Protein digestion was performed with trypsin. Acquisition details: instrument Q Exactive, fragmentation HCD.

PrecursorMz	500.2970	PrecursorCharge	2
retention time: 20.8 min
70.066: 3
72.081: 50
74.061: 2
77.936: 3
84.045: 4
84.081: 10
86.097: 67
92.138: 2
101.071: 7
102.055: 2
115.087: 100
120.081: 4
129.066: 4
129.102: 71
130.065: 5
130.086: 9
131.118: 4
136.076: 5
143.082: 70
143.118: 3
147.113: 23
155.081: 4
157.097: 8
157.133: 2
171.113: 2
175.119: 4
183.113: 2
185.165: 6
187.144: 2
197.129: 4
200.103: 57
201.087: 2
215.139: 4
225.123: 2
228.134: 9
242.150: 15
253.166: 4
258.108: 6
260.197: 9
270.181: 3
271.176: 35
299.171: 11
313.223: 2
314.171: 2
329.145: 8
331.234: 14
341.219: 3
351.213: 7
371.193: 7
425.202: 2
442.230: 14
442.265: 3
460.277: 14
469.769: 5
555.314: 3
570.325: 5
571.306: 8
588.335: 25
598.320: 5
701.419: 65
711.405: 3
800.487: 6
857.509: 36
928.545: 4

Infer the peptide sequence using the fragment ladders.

Precursor m/z 500.2970, charge 2+, neutral mass 998.579 Da.

We read the y series from the C-terminus, starting from water plus a proton (19.018):
y1 147.113: +128.095 = K
y2 260.197: +113.084 = L/I
y3 331.234: +71.037 = A
y4 460.277: +129.043 = E
y5 588.335: +128.058 = Q
y6 701.419: +113.084 = L/I
y7 800.487: +99.068 = V
y8 857.509: +57.022 = G
y9 928.545: +71.036 = A
MH+ - last y ion: 71.04 = A

The b series goes from the N-terminus, and its starting value is a proton (1.007):
b2 143.082: +142.075 = tentatively A + A
b3 200.103: +57.021 = G
b4 299.171: +99.068 = V

Peptide match AAGVIQEALK; calc. mass 998.576 Da. Note that the steps do not separate L from I.

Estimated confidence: 99%
Fragment assignments: {"72.081": "imm V", "84.045": "imm E-H2O", "84.081": "imm K-NH3", "86.097": "imm L/I", "101.071": "imm Q", "102.055": "imm E", "115.087": "a2", "129.066": "int(AG)", "129.102": "y1-H2O", "130.086": "y1-NH3", "143.082": "b2", "147.113": "y1", "157.097": "int(GV)", "200.103": "b3", "201.087": "int(EA)", "228.134": "int(AGV)", "242.150": "int(IQ)", "258.108": "int(QE)", "260.197": "y2", "270.181": "int(GVI)", "271.176": "a4", "299.171": "b4", "313.223": "y3-H2O", "314.171": "int(EAL)", "329.145": "int(QEA)", "331.234": "y3", "341.219": "int(VIQ)", "351.213": "y6^2", "371.193": "int(IQE)", "442.230": "int(IQEA)", "442.265": "y4-H2O", "460.277": "y4", "570.325": "y5-H2O", "571.306": "y5-NH3", "588.335": "y5", "701.419": "y6", "800.487": "y7", "857.509": "y8", "928.545": "y9"}